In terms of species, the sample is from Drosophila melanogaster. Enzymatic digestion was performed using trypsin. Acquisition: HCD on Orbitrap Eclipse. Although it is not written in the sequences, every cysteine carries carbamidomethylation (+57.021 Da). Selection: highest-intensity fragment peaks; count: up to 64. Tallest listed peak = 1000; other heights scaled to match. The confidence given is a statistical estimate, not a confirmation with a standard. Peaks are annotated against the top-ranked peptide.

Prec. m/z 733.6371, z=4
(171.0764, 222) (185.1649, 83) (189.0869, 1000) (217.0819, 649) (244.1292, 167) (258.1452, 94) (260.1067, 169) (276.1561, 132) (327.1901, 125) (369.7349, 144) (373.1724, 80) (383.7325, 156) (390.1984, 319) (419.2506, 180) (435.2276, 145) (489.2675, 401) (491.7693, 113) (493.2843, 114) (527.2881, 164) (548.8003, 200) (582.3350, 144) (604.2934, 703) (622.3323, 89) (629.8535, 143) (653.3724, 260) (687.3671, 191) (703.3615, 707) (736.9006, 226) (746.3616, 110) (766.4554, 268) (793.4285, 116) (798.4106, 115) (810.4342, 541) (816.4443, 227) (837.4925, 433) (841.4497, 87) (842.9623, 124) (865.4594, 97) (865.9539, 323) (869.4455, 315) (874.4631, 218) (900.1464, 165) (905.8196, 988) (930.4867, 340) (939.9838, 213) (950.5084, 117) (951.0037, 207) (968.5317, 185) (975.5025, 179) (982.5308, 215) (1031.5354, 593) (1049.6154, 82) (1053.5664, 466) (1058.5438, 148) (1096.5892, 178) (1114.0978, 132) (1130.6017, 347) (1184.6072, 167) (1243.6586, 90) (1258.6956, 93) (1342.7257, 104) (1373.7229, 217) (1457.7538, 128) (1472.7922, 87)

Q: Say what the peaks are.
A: 276.16 [y2 +EK] | 390.20 [y3 +N] | 489.27 [y4 +V] | 604.29 [y5 +D] | 703.36 [y6 +V] | 816.44 [y7 +L] | 930.49 [y8 +N] | 1031.54 [y9 +T] | 1130.60 [y10 +V] | 1258.70 [y11 +K] | 629.85 [y11^2] | 1373.72 [y12 +D] | 687.37 [y12^2] | 1472.79 [y13 +V] | 736.90 [y13^2] | 810.43 [y14^2 +F] | 874.46 [y15^2 +Q] | 939.98 [y16^2 +M] | 975.50 [y17^2 +A] | 905.82 [y24^3] | 217.08 [b2 +SE] | 798.41 [b7] | 869.45 [b8 +A] | 435.23 [b8^2] | 982.53 [b9 +L] | 491.77 [b9^2] | 1053.57 [b10 +A] | 527.29 [b10^2] | 1184.61 [b11 +M] | 951.00 [b17^2] | 1058.54 [b19^2 +TN] | 258.15 [y2-H2O] | 373.17 [y3-NH3] | 865.46 [y15-H2O^2] | 865.95 [y15-NH3^2] | 189.09 [a2] | 841.45 [a8] | 244.13 [internal DK] | 260.11 [internal MQ] | 582.34 [internal PSRLQ] | 653.37 [internal PSRLQA]

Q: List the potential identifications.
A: SEPSRLQALAMQFVDKVTNLVDVNEK, confident

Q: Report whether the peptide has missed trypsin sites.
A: The peptide has 2, after R5 and K16.

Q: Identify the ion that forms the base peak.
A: At m/z 189.0869 the ion is a2, which denotes the first 2 residues (SE), charge 1+, minus CO.